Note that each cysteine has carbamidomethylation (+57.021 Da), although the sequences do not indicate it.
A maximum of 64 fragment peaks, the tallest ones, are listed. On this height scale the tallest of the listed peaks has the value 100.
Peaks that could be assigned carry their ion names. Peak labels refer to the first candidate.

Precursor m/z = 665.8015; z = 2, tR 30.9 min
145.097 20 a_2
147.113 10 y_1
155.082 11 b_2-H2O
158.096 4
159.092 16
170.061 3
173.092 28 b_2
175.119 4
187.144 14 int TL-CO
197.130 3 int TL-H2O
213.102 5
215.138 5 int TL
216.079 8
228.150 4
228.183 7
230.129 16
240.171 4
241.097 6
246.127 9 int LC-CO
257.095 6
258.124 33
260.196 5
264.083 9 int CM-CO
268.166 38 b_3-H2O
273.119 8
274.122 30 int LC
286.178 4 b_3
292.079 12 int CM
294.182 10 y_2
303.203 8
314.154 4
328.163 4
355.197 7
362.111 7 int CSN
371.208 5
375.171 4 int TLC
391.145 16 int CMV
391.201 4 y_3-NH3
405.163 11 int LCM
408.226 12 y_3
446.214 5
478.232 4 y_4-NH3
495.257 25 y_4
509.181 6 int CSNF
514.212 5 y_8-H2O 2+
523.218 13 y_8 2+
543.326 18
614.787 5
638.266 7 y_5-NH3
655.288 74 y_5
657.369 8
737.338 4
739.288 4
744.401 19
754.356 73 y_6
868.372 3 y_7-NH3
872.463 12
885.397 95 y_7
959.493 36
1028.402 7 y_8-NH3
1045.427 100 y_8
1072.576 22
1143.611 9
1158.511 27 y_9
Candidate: ATLCMVCSNFK
Certainty: very strong, 99%
Other possibilities: n/a
Calculated mass: 1329.5880 Da | Precursor error: +0.4 ppm | Explained intensity: 70% | Precursor neutral mass: 1329.588 Da

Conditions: The material is from Equus caballus. The digest was prepared with trypsin. Precursors were fragmented using HCD; instrument: Q Exactive HF.